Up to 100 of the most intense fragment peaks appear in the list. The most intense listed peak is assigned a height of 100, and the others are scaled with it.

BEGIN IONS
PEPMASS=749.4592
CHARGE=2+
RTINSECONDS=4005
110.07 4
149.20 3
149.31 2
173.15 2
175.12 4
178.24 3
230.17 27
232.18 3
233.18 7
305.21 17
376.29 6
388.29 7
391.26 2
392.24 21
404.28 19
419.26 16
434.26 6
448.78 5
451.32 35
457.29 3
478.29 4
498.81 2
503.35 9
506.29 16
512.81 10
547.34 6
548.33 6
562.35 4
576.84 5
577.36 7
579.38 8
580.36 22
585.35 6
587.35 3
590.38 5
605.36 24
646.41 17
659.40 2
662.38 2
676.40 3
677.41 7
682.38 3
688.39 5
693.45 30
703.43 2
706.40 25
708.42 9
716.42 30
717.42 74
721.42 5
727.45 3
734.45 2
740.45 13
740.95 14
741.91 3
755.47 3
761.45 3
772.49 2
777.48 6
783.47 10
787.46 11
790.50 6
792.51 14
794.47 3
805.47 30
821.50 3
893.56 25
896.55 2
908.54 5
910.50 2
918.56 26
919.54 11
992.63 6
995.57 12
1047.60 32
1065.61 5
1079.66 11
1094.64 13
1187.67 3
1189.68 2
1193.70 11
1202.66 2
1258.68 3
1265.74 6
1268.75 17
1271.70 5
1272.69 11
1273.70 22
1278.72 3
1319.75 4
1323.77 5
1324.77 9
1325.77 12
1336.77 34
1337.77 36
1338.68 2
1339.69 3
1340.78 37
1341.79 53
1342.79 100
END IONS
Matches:
#1 [TMTpro]-NSVTVLEK[TMTpro] (confidence 0.99)
Formula: C54[13C]14H118N12[15N]4O20; Monoisotopic mass: 1496.9059 Da; Mass error: -1.4 ppm; Share of listed intensity explained: 33%; Observed mass: 1496.904 Da; Residues whose order the peaks leave open: none
Assignments: intact tag at 305.21 | a1 at 391.26 | b1 at 419.26 | y1 at 451.32 | a2 at 478.29 | b2 at 506.29 | y2-H2O at 562.35 | a3 at 577.36 | y2 at 580.36 | b3-H2O at 587.35 | b3 at 605.36 | b4-H2O at 688.39 | y3 at 693.45 | b4 at 706.40 | parent-H2O 2+ at 740.45 | parent-NH3 2+ at 740.95 | a5 at 777.48 | b5-H2O at 787.46 | y4 at 792.51 | b5 at 805.47 | y5 at 893.56 | b6 at 918.56 | y6 at 992.63 | b7 at 1047.60 | y7 at 1079.66

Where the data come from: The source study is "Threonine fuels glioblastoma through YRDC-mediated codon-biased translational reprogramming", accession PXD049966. The specimen is from Homo sapiens. Peptides were produced with trypsin as the protease. Recorded with HCD fragmentation (instrument: Orbitrap Fusion Lumos).